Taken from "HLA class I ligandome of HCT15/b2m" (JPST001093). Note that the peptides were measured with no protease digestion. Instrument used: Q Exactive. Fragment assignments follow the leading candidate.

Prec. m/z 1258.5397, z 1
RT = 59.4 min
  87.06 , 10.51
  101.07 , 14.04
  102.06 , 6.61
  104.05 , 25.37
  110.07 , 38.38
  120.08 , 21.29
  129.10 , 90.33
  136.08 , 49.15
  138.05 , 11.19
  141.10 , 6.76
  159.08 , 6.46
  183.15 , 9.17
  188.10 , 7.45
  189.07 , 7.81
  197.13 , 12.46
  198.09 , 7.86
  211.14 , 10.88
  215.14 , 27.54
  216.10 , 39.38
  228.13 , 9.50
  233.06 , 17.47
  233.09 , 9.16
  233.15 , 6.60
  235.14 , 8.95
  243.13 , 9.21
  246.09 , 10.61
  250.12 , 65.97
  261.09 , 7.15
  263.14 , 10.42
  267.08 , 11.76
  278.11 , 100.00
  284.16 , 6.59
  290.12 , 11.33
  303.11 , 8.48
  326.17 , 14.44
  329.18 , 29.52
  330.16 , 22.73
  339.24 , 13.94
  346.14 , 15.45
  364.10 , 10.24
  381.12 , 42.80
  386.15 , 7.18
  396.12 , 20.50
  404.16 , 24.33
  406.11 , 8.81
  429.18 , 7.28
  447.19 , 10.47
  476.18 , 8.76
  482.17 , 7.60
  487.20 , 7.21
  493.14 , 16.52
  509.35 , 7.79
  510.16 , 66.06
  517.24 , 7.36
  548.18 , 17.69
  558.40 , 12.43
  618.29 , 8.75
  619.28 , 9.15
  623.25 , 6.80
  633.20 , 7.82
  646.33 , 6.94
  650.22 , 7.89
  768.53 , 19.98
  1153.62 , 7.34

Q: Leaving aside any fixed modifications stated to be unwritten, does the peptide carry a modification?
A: None to report.

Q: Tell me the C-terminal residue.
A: The residue is leucine or isoleucine (L/I).

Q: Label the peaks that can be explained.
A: a1 (87.06); E immonium (102.06); M immonium (104.05); Y immonium (136.08); y2-18 (215.14); y2 (233.15); a2 (250.12); b2 (278.11); int(TGM) (290.12); int(GMN) (303.11); y3-18 (329.18); int(CEI) (346.14); b3 (381.12); int(YCE) (396.12); int(TGMN) (404.16); int(CEIT) (447.19); a4 (482.17); b4 (510.16); y5-18 (517.24); y6-18 (618.29); y6-17 (619.28); b5 (623.25)

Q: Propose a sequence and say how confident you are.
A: NYCEITGMNTL
P(correct): 99%

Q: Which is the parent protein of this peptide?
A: Outer kinetochore KNL1 complex subunit KNL1 (KNL1, Q8NG31), residues 128 to 138.